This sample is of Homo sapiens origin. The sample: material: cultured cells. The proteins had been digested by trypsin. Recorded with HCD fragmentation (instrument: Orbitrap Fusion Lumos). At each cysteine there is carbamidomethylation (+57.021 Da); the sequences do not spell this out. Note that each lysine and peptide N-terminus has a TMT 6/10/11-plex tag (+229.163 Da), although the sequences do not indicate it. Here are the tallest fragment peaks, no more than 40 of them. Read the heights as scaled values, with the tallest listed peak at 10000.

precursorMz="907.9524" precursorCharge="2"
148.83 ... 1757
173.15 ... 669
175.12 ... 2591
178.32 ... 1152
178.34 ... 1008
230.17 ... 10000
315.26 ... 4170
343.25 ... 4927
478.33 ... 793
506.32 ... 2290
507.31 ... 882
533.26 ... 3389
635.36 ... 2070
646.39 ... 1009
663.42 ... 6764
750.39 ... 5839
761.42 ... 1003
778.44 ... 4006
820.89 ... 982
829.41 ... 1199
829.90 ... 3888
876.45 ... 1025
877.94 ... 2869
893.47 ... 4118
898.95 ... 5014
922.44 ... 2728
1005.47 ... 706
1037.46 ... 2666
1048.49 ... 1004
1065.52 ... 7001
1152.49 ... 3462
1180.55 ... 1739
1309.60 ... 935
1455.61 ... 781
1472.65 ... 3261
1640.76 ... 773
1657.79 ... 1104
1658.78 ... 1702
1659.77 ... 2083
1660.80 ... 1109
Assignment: IYEDGDDDMKR, probability 0.99
Modified residues: only the fixed ones
Monoisotopic mass: 1813.8922 Da
Explained intensity: 79%
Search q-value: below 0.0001
Observed mass: 1813.890 Da
Annotation: 230.17 [cleaved tag] | 1065.52 [y7] | 663.42 [y3] | 750.39 [b4] | 898.95 [prec-H2O²⁺] | 343.25 [b1] | 315.26 [a1] | 893.47 [y5] | 778.44 [y4] | 1152.49 [b8] | 533.26 [y7²⁺] | 1472.65 [y10] | 922.44 [b6] | 1037.46 [b7] | 175.12 [y1] | 506.32 [b2] | 635.36 [b3] | 1180.55 [y8] | 876.45 [y5-NH3] | 646.39 [y3-NH3] | 1048.49 [y7-NH3] | 761.42 [y4-NH3] | 820.89 [b10²⁺] | 1309.60 [y9] | 478.33 [a2]